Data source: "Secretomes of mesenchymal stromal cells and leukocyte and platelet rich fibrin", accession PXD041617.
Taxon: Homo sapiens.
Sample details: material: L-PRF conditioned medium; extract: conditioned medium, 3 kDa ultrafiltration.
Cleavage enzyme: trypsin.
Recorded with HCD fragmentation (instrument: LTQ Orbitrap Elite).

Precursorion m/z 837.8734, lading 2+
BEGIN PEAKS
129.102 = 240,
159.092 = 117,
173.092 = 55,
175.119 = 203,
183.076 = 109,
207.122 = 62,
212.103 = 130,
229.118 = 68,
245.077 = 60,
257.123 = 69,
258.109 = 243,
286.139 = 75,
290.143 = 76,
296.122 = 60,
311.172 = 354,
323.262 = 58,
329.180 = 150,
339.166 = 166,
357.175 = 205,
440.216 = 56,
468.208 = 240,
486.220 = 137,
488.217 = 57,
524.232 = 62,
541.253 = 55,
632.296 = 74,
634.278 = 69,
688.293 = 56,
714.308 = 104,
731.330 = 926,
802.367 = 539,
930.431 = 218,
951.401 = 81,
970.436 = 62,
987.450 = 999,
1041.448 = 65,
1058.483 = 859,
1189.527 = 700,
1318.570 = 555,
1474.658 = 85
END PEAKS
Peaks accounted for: 173.092 = a2, 175.119 = y1, 183.076 = b2-H2O, 229.118 = internal VE, 245.077 = internal ED, 257.123 = internal AGQ, 258.109 = b3, 286.139 = internal GVE, 290.143 = y2, 329.180 = a4, 339.166 = b4-H2O, 357.175 = b4, 468.208 = b5-H2O, 486.220 = b5, 634.278 = y5, 688.293 = b7, 714.308 = y6-NH3, 731.330 = y6, 802.367 = y7, 930.431 = y8, 970.436 = y9-NH3, 987.450 = y9, 1041.448 = b11, 1058.483 = y10, 1189.527 = y11, 1318.570 = y12, 1474.658 = y14
Assignment: EAGVEMAGQAPSQEDR
Reliability: secure
Mods: none
Monoisotopic mass: 1673.7315 Da
Share of listed intensity explained: 83%
Measured neutral mass: 1673.732 Da
Order not shown by the fragments: E1-A2, S12-E14